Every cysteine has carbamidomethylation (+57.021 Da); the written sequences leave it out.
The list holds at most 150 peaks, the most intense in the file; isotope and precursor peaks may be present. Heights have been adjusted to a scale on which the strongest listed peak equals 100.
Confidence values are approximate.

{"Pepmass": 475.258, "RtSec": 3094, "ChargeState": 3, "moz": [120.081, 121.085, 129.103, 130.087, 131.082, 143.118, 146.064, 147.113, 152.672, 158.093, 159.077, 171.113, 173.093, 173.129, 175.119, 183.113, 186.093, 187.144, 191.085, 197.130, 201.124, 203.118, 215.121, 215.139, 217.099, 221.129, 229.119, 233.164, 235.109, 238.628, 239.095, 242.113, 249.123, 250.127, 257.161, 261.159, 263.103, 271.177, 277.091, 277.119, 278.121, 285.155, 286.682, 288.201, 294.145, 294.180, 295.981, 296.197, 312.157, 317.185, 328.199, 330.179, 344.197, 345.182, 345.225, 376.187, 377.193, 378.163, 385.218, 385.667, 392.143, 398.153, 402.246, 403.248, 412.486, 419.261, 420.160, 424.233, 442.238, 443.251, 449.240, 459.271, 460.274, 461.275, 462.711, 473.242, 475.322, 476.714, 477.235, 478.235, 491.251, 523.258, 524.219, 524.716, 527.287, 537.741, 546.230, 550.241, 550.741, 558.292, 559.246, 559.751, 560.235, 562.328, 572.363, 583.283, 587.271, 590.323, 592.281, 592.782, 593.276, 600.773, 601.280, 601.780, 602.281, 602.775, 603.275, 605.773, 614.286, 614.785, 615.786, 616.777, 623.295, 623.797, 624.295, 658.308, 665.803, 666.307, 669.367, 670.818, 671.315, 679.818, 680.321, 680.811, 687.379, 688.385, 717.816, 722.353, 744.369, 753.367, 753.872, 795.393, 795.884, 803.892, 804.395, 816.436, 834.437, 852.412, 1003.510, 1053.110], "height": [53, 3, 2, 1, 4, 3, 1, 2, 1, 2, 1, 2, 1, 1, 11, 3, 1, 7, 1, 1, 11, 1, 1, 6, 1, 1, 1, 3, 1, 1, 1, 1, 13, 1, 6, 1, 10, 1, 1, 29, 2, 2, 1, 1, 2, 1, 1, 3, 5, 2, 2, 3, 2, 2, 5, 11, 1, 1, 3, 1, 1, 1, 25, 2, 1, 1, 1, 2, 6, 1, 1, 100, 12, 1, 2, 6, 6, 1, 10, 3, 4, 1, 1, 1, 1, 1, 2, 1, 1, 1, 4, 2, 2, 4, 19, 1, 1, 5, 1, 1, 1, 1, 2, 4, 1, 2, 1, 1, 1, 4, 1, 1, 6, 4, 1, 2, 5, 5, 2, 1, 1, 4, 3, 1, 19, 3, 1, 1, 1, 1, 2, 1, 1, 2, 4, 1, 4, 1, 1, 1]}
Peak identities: 175.119 y1+ +R; 288.201 y2+ +I; 345.225 y3+ +G; 402.246 y4+ +G; 459.271 y5+ +G; 286.682 y6++ +L; 687.379 y7+ +D; 344.197 y7++; 834.437 y8+ +F; 277.119 b2+ +FE; 376.187 b3+ +V; 477.235 b4+ +T; 590.323 b5+ +I; 852.412 b7+ +FD; 158.093 y1-NH3+; 271.177 y2-NH3+; 328.199 y3-NH3+; 385.218 y4-NH3+; 442.238 y5-NH3+; 669.367 y7-H2O+; 816.436 y8-H2O+; 249.123 a2+; 449.240 a4+; 562.328 a5+; 143.118 int(LG-CO); 171.113 int(LG); 173.129 int(VT-CO); 183.113 int(VT-H2O); 187.144 int(TI-CO); 197.130 int(TI-H2O); 201.124 int(VT); 215.139 int(TI); 229.119 int(EV); 233.164 int(IF-CO); 235.109 int(FD-CO); 261.159 int(IF); 263.103 int(FD); 285.155 int(LGGG); 443.251 int(EVTI); 461.275 int(VTIF); 120.081 imm(F); 121.085 imm(F) M+1; 250.127 a2+ M+1; 278.121 b2+ M+1; 377.193 b3+ M+1; 403.248 y4+ M+1; 460.274 y5+ M+1; 478.235 b4+ M+1; 688.385 y7+ M+1
Ranking:
* FEVTIFDLGGGIR 99%
Modified residues: none
Elemental formula: C66H102N16O19
Calculated monoisotopic mass: 1422.7507 Da
Matched intensity: 67%
From protein: ADP-ribosylation factor-like protein 13B (ARL13B, Q3SXY8)
Location: 65-77

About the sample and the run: The sample is from Homo sapiens. Digestion enzyme: trypsin. The experiment used HCD for fragmentation.